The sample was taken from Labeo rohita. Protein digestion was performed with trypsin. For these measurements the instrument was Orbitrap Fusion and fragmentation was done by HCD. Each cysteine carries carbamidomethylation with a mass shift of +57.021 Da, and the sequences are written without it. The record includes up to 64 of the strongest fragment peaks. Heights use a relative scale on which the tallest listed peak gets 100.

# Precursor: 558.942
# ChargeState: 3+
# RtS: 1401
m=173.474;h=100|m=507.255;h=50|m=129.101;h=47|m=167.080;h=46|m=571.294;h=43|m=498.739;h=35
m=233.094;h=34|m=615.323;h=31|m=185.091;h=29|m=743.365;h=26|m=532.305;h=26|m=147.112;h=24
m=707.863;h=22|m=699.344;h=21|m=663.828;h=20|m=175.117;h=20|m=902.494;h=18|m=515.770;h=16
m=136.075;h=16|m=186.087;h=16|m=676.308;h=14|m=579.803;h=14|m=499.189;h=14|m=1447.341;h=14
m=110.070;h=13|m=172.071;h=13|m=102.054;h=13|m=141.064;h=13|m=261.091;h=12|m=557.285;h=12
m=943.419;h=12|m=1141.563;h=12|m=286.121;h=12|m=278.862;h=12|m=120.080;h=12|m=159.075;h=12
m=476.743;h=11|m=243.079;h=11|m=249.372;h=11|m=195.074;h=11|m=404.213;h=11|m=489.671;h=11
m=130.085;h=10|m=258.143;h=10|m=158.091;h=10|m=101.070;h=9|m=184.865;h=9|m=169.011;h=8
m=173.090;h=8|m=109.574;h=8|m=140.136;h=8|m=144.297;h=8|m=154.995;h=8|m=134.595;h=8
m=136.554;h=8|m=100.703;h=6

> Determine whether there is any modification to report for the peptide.
No, there is none to report.

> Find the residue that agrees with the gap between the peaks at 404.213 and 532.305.
The peaks are 128.092 apart, matching lysine (K) with residue mass 128.095.

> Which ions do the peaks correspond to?
immonium Q	101.070
a1	102.054
y1-H2O	129.101
y1-NH3	130.085
y1	147.112
a2	233.094
b2-H2O	243.079
y2-H2O	258.143
b2	261.091
y3	404.213
b5-H2O	499.189
y8-NH3++	507.255
y8++	515.770
y4	532.305
y9-NH3++	571.294
y9++	579.803
y10++	615.323
y11-NH3++	663.828
y12-NH3++	699.344
y12++	707.863
y7	902.494
y9-NH3	1141.563

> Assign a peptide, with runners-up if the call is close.
1) EMANAQQEQIKQEK	99%

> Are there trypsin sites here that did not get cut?
After K11; 1 in total.

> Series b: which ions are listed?
b2.

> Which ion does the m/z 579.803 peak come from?
mz=579.803; ion=y9++; description=the last 9 residues (QQEQIKQEK), charge 2+

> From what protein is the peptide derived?
Plectin isoform X1 (ROHU_037084, A0A498M5E1), residues 2325 to 2338.